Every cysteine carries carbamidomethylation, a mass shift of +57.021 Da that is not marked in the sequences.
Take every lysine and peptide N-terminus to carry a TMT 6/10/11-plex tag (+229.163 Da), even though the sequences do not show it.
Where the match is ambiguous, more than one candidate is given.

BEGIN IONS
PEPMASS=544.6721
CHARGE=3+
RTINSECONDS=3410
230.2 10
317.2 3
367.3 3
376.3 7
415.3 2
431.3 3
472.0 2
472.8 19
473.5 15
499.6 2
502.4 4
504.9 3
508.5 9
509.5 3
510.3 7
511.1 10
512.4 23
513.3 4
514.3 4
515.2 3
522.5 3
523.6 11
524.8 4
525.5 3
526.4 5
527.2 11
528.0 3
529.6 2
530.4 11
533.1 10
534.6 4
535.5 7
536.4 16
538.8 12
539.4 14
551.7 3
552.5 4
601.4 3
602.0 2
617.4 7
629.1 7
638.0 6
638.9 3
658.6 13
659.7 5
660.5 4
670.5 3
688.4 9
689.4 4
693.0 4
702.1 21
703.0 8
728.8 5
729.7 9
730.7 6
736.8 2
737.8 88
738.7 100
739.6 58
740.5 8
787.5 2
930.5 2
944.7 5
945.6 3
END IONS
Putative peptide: SNVSAPNKK, 0.99
Mods: only the fixed ones
Molecular formula: C63[13C]12H129N16[15N]3O20
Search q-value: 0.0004
Protein match: Phosphatidylinositide phosphatase SAC2 (INPP5F, Q9Y2H2)
Position in protein: 139-147
Protein's organism: Homo sapiens
Neutral mass: 1630.994 Da
Stretches of unproven order: P6-K8
Peak identities:
512.4: b3-H2O
472.8: y4²⁺
658.6: y8²⁺
538.8: precursor-H2O³⁺
530.4: b3
508.5: y5²⁺
688.4: b5
617.4: b4
376.3: y1
944.7: y4
689.4: b5 M+1
502.4: a3
945.6: y4 M+1
431.3: b2
317.2: b1

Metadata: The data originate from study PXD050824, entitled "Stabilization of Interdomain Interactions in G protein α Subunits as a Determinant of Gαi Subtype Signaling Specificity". The sample analysed here came from Homo sapiens. Proximity-labeling proteomics compared the interaction partners of the closely related G protein subunits Gαi1 and Gαi2 to explain why Gαi1 engages targets such as PDZ-RhoGEF more strongly. Labeled proteins were digested on bead, multiplexed with TMT 11-plex and fractionated, so each run mixes all conditions. Proteolytic enzyme: trypsin. Measured on Orbitrap Fusion (CID). Fragment tolerance: 0.5 m/z.